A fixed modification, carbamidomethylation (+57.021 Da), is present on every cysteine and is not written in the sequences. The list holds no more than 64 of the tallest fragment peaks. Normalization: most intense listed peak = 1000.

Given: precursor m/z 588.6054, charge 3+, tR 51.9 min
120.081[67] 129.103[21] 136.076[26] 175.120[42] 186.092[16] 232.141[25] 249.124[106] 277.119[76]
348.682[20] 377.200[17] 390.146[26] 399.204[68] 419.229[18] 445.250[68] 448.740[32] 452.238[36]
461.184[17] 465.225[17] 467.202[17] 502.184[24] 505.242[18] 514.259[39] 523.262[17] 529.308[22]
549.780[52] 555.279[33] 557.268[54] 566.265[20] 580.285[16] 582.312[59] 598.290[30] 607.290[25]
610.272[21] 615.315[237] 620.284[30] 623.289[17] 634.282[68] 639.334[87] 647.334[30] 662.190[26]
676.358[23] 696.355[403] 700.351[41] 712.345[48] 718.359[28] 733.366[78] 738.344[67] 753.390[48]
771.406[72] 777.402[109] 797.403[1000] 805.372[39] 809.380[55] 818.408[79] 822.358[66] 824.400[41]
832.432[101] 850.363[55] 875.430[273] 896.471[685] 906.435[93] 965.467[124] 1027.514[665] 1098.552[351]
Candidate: FEAGNM[+15.9949]AMVTGGHNVGR
How sure: very strong, 99%
PTMs: oxidation on M6 | Molecular formula: C72H114N24O24S2 | Monoisotopic mass: 1762.7879 Da | Intensity explained: 63% | Bonds covered: 11 of 16 | Order taken from the database: F1-E2, A3-M6, N14-V15
Fragment annotation: imm(F) (120.08) | y1 (175.12) | y2 (232.14) | a2 (249.12) | b2 (277.12) | y7 2+ (348.68) | AGNM[+15.9949] internal (390.15) | y8 2+ (399.20) | y4 (445.25) | y9 2+ (448.74) | y10 2+ (514.26) | y11 2+ (549.78) | y5 (582.31) | y6 (639.33) | y7 (696.36) | y8 (797.40) | y9 (896.47) | y10 (1027.51) | y11 (1098.55)

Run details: The study's record names Homo sapiens and Toxoplasma gondii RH. Conditions of this sample: strain: RH AP2XII-1 mAID / AP2XI-2 mAID; material: infected human foreskin fibroblast cells; genotype: AP2XII-1 and AP2XI-2 conditional double knockdown (auxin-inducible degron); treatment: indole-3-acetic acid (AP2 depletion); time: 48 h; medium: DMEM with 10% fetal bovine serum. Peptides were produced with trypsin as the protease. These spectra were measured on Q Exactive HF.